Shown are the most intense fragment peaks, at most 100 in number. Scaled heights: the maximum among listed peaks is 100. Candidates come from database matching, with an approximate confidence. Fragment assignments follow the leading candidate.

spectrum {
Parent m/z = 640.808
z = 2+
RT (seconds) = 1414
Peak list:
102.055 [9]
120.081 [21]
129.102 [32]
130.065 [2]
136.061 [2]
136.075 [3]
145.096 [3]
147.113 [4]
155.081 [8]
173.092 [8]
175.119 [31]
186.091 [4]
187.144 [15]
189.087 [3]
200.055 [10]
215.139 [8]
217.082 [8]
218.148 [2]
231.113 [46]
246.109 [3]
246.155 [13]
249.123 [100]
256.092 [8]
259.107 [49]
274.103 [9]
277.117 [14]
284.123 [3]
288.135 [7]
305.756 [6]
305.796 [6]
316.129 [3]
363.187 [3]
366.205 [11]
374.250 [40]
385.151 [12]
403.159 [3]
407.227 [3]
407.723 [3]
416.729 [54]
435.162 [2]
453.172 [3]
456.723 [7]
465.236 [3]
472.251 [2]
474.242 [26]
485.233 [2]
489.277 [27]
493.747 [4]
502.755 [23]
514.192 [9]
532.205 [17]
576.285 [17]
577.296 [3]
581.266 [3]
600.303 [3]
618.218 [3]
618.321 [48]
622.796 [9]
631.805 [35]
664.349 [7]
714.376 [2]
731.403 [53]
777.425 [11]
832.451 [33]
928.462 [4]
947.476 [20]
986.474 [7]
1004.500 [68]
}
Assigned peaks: 102.055 -> a1, 120.081 -> imm F, 175.119 -> y1, 187.144 -> TL-CO internal, 189.087 -> N(deam)T-CO internal, 215.139 -> TL internal, 217.082 -> N(deam)T internal, 246.155 -> y2, 249.123 -> a2, 256.092 -> GN(deam)T-H2O internal, 259.107 -> b2-H2O, 274.103 -> GN(deam)T internal, 277.117 -> b2, 316.129 -> b3-H2O, 366.205 -> y6++, 374.250 -> y3, 407.723 -> y7-H2O++, 416.729 -> y7++, 465.236 -> y8-H2O++, 472.251 -> y4-NH3, 474.242 -> y8++, 489.277 -> y4, 493.747 -> y9-H2O++, 502.755 -> y9++, 532.205 -> b5-H2O, 576.285 -> y10++, 600.303 -> y5-H2O, 618.321 -> y5, 631.805 -> precursor-H2O++, 714.376 -> y6-NH3, 731.403 -> y6, 832.451 -> y7, 947.476 -> y8, 1004.500 -> y9
Top hit: EFGN(deam)TLEDKAR, 0.99
Modified residues: deamidation on N4
Molecular formula: C54H85N15O21
Share of listed intensity explained: 76%
Backbone bonds with an ion: 10 of 10
Species: Homo sapiens

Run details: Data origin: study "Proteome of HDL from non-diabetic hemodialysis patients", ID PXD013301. Sample organism: Homo sapiens. The study characterises the protein composition of HDL particles isolated from plasma of non-diabetic hemodialysis patients and compares it with HDL from healthy potential kidney donors. Label-free quantification identifies HDL proteins that are more or less abundant in hemodialysis patients. Digestion enzyme: trypsin. Instrument = Q Exactive.